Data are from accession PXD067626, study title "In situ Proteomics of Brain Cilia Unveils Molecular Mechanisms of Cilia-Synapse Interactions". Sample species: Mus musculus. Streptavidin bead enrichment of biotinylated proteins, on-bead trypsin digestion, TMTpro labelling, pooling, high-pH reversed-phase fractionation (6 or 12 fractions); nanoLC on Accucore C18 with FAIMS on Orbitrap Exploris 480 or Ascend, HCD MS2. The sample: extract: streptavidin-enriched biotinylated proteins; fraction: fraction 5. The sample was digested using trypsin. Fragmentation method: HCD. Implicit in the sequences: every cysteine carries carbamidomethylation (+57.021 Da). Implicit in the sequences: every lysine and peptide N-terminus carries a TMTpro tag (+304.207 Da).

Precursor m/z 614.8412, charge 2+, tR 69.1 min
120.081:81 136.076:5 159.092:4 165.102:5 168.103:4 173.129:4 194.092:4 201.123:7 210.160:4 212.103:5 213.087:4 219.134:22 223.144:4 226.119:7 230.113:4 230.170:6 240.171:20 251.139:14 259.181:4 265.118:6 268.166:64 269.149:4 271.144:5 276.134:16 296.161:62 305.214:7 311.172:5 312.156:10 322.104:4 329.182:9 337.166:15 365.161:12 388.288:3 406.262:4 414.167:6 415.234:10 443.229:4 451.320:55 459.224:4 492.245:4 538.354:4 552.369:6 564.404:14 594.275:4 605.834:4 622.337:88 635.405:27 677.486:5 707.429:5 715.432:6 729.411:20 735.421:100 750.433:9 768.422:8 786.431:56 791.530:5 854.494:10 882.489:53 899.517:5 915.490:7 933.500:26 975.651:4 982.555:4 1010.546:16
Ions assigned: y2 219.134; b1 406.262; b3 622.337; b4 735.421; b5 882.489; b6 1010.546; y2-18 201.123; y3-18 329.182; a4 707.429; a5 854.494; a6 982.555; precursor-18^2 605.834; imm(F) 120.081; intact tag 305.214
First choice: TTDIFQTV, 95%
Mods: only the fixed ones; Molecular formula: C49[13C]7H90N10[15N]2O18; Theoretical neutral mass: 1227.6672 Da; Precursor error: +0.6 ppm; Cleavages seen: 5 of 7; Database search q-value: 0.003; Neutral mass: 1227.668 Da; Peptide ends: one end was not made by the enzyme; Residues whose order the peaks leave open: T2-D3, T7-V8